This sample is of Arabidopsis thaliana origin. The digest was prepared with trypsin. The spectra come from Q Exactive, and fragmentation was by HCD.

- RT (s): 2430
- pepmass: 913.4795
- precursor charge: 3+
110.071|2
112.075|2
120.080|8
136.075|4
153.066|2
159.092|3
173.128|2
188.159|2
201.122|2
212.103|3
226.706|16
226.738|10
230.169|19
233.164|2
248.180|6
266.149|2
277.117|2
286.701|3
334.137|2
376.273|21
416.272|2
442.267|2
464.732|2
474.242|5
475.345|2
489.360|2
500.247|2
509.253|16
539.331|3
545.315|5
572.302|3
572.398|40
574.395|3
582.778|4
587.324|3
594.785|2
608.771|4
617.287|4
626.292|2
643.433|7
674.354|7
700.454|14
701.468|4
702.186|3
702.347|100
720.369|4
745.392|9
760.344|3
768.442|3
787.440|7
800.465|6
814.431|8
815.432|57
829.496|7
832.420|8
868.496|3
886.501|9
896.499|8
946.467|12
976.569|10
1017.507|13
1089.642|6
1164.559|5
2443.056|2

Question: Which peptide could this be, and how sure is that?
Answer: (+229.16)-SVEEASNAM(+15.99)SLDGIIFEGAPVK(+229.16) (very high)

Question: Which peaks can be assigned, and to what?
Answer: y3 = 572.398, y1 = 376.273, tag ion = 230.169, y5 = 700.454, b8 = 1017.507, b7 = 946.467, y7 = 976.569, b5 = 745.392, b6 = 832.420, immonium F = 120.080, y6 = 829.496, y4 = 643.433, b4 = 674.354, y8 = 1089.642, b3 = 545.315, y5 iso1 = 701.468, y3^2+ = 286.701, b2 = 416.272, int FEG = 334.137, y2 = 475.345